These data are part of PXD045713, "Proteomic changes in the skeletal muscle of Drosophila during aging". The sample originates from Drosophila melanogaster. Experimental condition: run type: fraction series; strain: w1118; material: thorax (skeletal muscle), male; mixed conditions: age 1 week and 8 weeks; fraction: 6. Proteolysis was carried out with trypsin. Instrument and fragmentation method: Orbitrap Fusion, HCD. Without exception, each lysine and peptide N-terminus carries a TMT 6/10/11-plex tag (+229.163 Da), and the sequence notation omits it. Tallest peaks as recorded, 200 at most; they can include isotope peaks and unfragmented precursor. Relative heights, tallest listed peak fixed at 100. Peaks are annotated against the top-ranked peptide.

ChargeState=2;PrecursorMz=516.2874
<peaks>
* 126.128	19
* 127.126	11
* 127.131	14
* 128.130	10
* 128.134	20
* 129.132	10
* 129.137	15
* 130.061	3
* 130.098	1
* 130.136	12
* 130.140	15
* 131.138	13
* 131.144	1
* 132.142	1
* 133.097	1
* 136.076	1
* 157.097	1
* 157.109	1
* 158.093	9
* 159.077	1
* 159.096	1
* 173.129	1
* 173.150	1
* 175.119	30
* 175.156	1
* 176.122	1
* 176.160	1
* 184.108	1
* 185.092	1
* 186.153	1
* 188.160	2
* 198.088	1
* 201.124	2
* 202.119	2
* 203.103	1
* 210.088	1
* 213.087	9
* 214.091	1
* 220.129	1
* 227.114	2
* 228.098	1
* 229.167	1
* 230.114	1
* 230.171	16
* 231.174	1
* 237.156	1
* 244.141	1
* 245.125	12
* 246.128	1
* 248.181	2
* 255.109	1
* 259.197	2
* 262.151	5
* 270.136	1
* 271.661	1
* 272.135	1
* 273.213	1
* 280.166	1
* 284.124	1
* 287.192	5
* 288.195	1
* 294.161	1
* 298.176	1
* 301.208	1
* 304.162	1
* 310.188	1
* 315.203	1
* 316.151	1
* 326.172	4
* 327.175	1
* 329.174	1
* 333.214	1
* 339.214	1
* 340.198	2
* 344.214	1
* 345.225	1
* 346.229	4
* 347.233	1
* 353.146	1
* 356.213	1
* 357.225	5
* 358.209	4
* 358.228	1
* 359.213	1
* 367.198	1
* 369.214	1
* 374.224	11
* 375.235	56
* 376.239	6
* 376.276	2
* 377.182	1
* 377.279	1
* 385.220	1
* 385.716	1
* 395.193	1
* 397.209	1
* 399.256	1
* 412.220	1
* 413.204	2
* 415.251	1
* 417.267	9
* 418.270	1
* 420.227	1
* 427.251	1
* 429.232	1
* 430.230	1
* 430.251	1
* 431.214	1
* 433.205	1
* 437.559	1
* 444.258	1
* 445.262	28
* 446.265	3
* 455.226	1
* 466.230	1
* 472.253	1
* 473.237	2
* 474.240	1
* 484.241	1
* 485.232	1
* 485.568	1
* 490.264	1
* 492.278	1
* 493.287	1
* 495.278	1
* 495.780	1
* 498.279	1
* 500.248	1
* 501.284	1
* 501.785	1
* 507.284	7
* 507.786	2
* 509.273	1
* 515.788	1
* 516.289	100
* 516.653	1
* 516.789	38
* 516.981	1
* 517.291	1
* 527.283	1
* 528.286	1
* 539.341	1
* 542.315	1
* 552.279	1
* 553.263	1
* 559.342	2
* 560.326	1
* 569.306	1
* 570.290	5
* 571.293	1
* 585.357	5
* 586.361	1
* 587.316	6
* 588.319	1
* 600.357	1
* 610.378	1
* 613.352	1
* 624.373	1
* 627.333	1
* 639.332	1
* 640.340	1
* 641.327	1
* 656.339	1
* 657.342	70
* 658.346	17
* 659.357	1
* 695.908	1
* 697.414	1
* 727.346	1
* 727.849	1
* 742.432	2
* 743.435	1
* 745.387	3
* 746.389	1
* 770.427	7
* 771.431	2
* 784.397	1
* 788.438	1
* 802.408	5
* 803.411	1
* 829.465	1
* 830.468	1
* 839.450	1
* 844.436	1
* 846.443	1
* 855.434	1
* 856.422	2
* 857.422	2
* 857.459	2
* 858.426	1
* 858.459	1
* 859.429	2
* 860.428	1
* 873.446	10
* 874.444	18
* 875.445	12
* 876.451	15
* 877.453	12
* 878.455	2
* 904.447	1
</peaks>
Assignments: 175.119 (y1); 262.151 (y2); 375.235 (y3); 490.264 (y4); 587.316 (y5); 294.161 (y5^2+); 745.387 (y7); 287.192 (b1); 374.224 (b2); 445.262 (b3); 542.315 (b4); 657.342 (b5); 770.427 (b6); 857.459 (b7); 157.109 (y1-H2O); 158.093 (y1-NH3); 244.141 (y2-H2O); 245.125 (y2-NH3); 357.225 (y3-H2O); 358.209 (y3-NH3); 472.253 (y4-H2O); 473.237 (y4-NH3); 569.306 (y5-H2O); 570.290 (y5-NH3); 641.327 (y6-NH3); 356.213 (b2-H2O); 427.251 (b3-H2O); 639.332 (b5-H2O); 839.450 (b7-H2O); 259.197 (a1); 346.229 (a2); 417.267 (a3); 742.432 (a6); 829.465 (a7); 507.284 (prec-H2O^2+); 516.289 (prec^2+); 159.077 (int. SA); 173.129 (int. LS-CO); 185.092 (int. PD-CO); 201.124 (int. LS); 213.087 (int. PD); 284.124 (int. APD); 316.151 (int. DLS); 326.172 (int. PDL); 397.209 (int. APDL); 413.204 (int. PDLS); 230.171 (cleaved tag); 126.128 (reporter); 127.126 (reporter); 127.131 (reporter); 128.130 (reporter); 128.134 (reporter); 129.132 (reporter); 129.137 (reporter); 130.136 (reporter); 130.140 (reporter); 131.138 (reporter); 131.144 (reporter); 132.142 (reporter 13C); 159.096 (y1-NH3 13C); 176.122 (y1 13C); 214.091 (int. PD 13C); 231.174 (cleaved tag 13C); 246.128 (y2-NH3 13C); 288.195 (b1 13C); 327.175 (int. PDL 13C); 347.233 (a2 13C); 358.228 (y3-H2O 13C); 359.213 (y3-NH3 13C); 376.239 (y3 13C); 418.270 (a3 13C); 446.265 (b3 13C); 474.240 (y4-NH3 13C); 507.786 (prec-H2O^2+ 13C); 516.789 (prec^2+ 13C); 517.291 (prec^2+ 13C2); 571.293 (y5-NH3 13C); 588.319 (y5 13C); 640.340 (b5-H2O 13C); 658.346 (b5 13C); 743.435 (a6 13C); 746.389 (y7 13C); 771.431 (b6 13C); 830.468 (a7 13C); 858.459 (b7 13C)
Hits:
  GSAPDLSR	99%
Mods: only the fixed ones
Calculated monoisotopic mass: 1030.5610 Da
Bonds covered: 7 of 7
Measured neutral mass: 1030.560 Da